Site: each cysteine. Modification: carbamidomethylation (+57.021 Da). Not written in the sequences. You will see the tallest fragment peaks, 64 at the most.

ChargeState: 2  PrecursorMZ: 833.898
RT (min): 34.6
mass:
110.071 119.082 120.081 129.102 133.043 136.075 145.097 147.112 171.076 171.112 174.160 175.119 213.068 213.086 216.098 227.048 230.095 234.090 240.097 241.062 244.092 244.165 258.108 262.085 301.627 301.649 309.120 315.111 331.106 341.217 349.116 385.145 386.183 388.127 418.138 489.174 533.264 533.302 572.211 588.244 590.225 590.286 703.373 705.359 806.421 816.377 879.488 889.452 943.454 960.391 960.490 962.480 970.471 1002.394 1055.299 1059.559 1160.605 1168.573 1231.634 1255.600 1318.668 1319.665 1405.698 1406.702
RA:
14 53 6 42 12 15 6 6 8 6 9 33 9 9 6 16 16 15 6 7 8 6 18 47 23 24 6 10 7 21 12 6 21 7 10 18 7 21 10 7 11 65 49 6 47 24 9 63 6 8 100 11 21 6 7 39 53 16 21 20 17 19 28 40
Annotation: imm. C(cam) at 133.043, internal-VA at 171.112, y(1) at 175.119, a(2) at 234.090, internal-QE-H2O at 240.097, internal-QE at 258.108, b(2) at 262.085, b(3)-H2O at 331.106, b(3) at 349.116, b(4)-H2O at 418.138, b(5)-H2O at 489.174, y(4) at 533.264, b(6)-H2O at 590.225, y(5) at 590.286, y(6) at 703.373, y(7) at 889.452, y(8)-NH3 at 943.454, y(8) at 960.490, y(9) at 1059.559, y(10) at 1160.605, y(11) at 1231.634, y(12) at 1318.668, y(12) 13C at 1319.665, y(13) at 1405.698, y(13) 13C at 1406.702
Sequences that fit:
- TCSSATVAWLGTQER (prob. 99%)
Chemical formula: C69H111N21O25S | Monoisotopic mass: 1665.7781 Da | Share of listed intensity explained: 55% | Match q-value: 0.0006 | Observed mass: 1665.781 Da

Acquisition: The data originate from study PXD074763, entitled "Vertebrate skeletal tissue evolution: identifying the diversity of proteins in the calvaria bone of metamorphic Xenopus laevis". organism=Xenopus laevis. Recorded for this sample: material: calvaria bone (frontoparietal); time: stage NF60 (metamorphic tadpole). Proteolysis: trypsin. Spectra were recorded on Q Exactive HF-X using HCD fragmentation.